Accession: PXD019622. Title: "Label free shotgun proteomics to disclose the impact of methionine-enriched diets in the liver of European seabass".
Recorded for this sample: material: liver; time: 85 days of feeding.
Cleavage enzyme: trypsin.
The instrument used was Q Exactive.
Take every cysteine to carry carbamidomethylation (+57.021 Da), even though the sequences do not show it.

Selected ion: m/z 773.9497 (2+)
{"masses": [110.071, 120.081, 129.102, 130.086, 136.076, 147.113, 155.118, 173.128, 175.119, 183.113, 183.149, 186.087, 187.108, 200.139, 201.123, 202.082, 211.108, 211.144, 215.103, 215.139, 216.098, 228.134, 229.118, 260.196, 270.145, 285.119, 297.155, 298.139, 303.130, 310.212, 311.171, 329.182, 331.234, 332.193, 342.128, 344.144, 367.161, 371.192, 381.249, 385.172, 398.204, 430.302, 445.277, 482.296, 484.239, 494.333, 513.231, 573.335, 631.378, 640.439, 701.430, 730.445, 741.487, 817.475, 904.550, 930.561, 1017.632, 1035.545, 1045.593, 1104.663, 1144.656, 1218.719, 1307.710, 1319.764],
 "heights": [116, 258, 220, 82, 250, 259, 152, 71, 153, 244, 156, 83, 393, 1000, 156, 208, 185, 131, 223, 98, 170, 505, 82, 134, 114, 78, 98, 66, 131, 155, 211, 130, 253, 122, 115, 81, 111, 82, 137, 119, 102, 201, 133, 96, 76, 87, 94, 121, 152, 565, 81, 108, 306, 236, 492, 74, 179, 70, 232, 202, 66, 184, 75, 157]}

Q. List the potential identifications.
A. NLTNSLYTPIVALK
Match probability: 90%

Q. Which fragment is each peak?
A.
mz,ion
129.102,y(1)-18
130.086,y(1)-17
136.076,immonium Y
147.113,y(1)
173.128,int SL-28
183.113,int SL-18
183.149,int PI-28
200.139,a(2)
201.123,int SL
202.082,int NS
211.108,b(2)-17
211.144,int PI
215.139,int LT
216.098,int TN
228.134,b(2)
260.196,y(2)
285.119,int TNS-18
303.130,int TNS
310.212,int PIV
311.171,b(3)-18
329.182,b(3)
331.234,y(3)
381.249,int PIVA
430.302,y(4)
494.333,int PIVAL
513.231,b(5)-17
640.439,y(6)
741.487,y(7)
904.550,y(8)
1017.632,y(9)
1104.663,y(10)
1218.719,y(11)
1319.764,y(12)